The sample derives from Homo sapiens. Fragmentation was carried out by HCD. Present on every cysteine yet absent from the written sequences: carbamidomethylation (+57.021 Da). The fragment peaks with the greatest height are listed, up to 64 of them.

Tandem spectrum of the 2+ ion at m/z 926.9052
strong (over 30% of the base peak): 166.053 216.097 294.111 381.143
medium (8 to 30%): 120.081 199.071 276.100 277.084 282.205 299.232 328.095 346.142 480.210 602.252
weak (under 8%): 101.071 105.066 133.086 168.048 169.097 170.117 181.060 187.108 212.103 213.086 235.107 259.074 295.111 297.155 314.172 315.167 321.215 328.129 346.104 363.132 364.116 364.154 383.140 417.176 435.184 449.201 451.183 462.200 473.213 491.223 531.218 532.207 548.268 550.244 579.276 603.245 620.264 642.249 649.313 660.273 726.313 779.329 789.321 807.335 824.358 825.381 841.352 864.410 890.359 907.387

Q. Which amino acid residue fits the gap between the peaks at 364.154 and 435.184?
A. The distance between the peaks is 71.030, which fits the residue mass of alanine (A), 71.037.

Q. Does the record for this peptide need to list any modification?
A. Reportable modification: yes; oxidation on M17.

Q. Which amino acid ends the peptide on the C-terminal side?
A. M = methionine.

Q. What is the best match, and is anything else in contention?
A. ESFANAGFTSFDVVSQM[Oxidation], probability 99%

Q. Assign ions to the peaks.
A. {"166.05": "y1", "381.14": "y3", "216.10": "int SQ", "294.11": "y2", "277.08": "y2-NH3", "276.10": "y2-H2O", "120.08": "imm(F)", "480.21": "y4", "602.25": "b6-H2O", "346.14": "b3-H2O", "199.07": "b2-H2O", "603.25": "b6-NH3", "364.12": "y3-NH3", "101.07": "imm(Q)", "807.34": "b8-NH3", "620.26": "b6", "864.41": "y8-CH4SO", "462.20": "y4-H2O", "417.18": "b4-H2O", "297.16": "int VSQ-H2O", "579.28": "y5", "315.17": "int VSQ", "363.13": "y3-H2O", "451.18": "int TSFD", "531.22": "b5-H2O", "907.39": "b9-H2O", "187.11": "int VS", "235.11": "int SF", "364.15": "b3", "449.20": "int SFDV", "532.21": "b5-NH3", "824.36": "b8", "169.10": "int VS-H2O", "435.18": "b4", "314.17": "int DVV"}

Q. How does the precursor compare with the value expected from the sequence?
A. The computed m/z is 926.9065; the error is therefore -1.4 ppm.